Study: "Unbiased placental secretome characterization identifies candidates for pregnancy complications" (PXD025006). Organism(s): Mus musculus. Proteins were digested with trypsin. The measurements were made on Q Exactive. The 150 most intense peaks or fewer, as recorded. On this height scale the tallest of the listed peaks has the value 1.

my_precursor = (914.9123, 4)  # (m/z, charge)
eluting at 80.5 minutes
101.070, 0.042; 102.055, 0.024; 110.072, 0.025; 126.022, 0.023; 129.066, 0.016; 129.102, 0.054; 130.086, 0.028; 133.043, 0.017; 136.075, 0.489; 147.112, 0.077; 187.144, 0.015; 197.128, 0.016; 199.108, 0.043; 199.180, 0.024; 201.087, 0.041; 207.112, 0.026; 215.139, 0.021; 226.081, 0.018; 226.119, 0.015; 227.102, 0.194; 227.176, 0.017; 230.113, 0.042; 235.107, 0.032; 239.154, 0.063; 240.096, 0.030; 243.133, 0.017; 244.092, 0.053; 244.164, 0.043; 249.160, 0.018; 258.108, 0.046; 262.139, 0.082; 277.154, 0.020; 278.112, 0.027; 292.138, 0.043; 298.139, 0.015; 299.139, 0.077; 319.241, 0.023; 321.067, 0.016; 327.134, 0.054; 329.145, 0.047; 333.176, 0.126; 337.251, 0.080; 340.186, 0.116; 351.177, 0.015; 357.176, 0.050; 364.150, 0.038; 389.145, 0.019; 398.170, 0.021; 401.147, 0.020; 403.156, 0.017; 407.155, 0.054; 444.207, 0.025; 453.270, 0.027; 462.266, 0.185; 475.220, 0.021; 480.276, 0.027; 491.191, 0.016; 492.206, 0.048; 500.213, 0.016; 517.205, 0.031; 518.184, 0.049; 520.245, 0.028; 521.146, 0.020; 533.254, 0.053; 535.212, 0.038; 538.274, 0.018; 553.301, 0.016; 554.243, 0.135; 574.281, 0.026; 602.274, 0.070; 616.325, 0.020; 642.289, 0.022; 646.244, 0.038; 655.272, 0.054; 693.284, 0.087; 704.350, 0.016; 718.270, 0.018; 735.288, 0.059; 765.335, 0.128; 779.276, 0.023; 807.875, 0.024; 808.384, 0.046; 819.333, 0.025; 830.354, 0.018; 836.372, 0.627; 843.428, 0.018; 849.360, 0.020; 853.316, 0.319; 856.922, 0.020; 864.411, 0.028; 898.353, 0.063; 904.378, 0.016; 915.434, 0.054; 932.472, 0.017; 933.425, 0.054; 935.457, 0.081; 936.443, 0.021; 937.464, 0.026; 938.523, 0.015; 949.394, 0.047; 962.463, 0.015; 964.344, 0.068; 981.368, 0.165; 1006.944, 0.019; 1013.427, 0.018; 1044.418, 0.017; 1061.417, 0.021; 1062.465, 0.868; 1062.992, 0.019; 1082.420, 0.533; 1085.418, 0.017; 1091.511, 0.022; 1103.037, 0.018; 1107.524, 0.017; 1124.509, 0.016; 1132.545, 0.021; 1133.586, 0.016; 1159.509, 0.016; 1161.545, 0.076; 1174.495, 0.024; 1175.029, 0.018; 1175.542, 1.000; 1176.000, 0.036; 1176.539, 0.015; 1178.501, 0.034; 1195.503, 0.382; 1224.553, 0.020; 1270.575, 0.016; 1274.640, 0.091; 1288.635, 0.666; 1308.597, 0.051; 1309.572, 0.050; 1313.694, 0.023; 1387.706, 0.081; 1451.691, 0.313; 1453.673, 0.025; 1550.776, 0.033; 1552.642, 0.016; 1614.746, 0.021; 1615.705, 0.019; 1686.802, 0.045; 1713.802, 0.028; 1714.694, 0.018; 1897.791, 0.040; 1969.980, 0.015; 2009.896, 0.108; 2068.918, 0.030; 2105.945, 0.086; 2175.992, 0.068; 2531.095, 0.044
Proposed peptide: H[Carbamidomethyl]PYFYAPELLYYAEQYNEILTQC[Carbamidomethyl]C[Carbamidomethyl]AEADK
Conf.: 0.40
Competing matches: [Carbamidomethyl]-HPYFYAPELLYYAEQYNEILTQC[Carbamidomethyl]C[Carbamidomethyl]AEADK 0.30; something unlisted 0.30
Localization is not certain.
Observed mass: 3655.620 Da
Assignments for the first candidate:
147.112 y1
262.139 y2
333.176 y3
533.254 y5
693.284 y6
853.316 y7
981.368 y8
491.191 y8++
1082.420 y9
1195.503 y10
1308.597 y11
292.138 b2
602.274 b4
765.335 b5
836.372 b6
933.425 b7
1062.465 b8
1175.542 b9
1288.635 b10
1451.691 b11
1614.746 b12
807.875 b12++
2105.945 b16
1175.029 b18++
129.102 y1-H2O
130.086 y1-NH3
444.207 y4-H2O
964.344 y8-NH3
849.360 y14-NH3++
1013.427 y17-NH3++
1176.000 y19-H2O++
187.144 LT-CO internal
197.128 LT-H2O internal
199.108 PE-CO internal
199.180 LL-CO internal
201.087 AE internal
207.112 YA-CO internal
215.139 LT internal
226.081 NE-H2O internal
227.102 PE internal
227.176 LL internal
230.113 TQ internal
235.107 YA internal
240.096 EQ-H2O internal
243.133 EL internal
244.092 NE internal
249.160 LY-CO internal
258.108 EQ internal
277.154 LY internal
278.112 YN internal
298.139 APE internal
299.139 YY-CO internal
321.067 C[Carbamidomethyl]C[Carbamidomethyl] internal
327.134 YY internal
329.145 AEQ internal
340.186 PEL internal
357.176 NEI internal
364.150 YAE internal
389.145 YNE-H2O internal
398.170 YYA internal
407.155 YNE internal
453.270 PELL internal
492.206 YAEQ internal
521.146 C[Carbamidomethyl]C[Carbamidomethyl]AE internal
535.212 EQYN internal
553.301 LLYY internal
642.289 PYFYA internal
101.070 Imm-Q
102.055 Imm-E
110.072 Imm-H
133.043 Imm-C(cam)
136.075 Imm-Y
1176.539 b9 13C